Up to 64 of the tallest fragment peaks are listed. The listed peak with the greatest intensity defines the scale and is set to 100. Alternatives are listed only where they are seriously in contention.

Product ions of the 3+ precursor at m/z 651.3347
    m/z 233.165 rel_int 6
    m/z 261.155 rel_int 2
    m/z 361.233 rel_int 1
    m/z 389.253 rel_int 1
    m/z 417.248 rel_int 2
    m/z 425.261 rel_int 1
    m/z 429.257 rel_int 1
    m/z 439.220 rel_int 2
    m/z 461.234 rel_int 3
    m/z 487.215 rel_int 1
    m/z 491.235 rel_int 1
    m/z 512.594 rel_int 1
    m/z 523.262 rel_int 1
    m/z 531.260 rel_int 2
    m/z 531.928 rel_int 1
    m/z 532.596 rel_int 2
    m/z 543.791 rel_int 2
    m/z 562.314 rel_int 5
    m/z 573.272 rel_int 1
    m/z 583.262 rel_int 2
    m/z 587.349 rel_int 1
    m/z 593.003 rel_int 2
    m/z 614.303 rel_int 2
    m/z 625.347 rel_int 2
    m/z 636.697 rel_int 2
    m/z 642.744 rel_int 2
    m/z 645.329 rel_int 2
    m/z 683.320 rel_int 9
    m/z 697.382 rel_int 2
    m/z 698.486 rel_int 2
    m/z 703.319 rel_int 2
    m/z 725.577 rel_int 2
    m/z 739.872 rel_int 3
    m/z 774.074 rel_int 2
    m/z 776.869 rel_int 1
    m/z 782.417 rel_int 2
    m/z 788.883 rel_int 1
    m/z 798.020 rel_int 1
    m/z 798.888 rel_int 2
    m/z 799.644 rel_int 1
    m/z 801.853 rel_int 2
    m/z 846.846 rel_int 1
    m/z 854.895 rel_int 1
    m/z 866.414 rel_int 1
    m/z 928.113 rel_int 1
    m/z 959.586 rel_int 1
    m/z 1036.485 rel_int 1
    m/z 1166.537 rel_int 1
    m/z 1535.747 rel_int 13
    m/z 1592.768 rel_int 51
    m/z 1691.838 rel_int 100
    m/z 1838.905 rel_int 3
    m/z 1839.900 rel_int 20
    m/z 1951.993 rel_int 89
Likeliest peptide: LFVGGIK[+72.0211]EDTEEHHLR 0.55; alternatively IFVGGIK[+72.0211]EDTEEHHLR 0.35
I/L variants: identical fragment masses.
Precursor neutral mass: 1950.982 Da
Peak assignments for the first candidate: 233.165 [a2]; 261.155 [b2]; 389.253 [a4]; 417.248 [b4]; 425.261 [y3]; 461.234 [y7(2+)]; 562.314 [y4]; 583.262 [y9(2+)]; 587.349 [b6]; 645.329 [p-18(3+)]; 683.320 [y10(2+)]; 739.872 [y11(2+)]; 1036.485 [y8]; 1535.747 [y12]; 1592.768 [y13]; 1691.838 [y14]; 1838.905 [y15]; 1951.993 [p]

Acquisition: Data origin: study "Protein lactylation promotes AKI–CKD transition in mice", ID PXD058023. Derived from Mus musculus. Sample conditions: material: kidney. Digestion protease: trypsin. Mass spectrometer used: timsTOF Pro. Processing: isotope clusters collapsed and converted to charge 1; other peaks left as measured.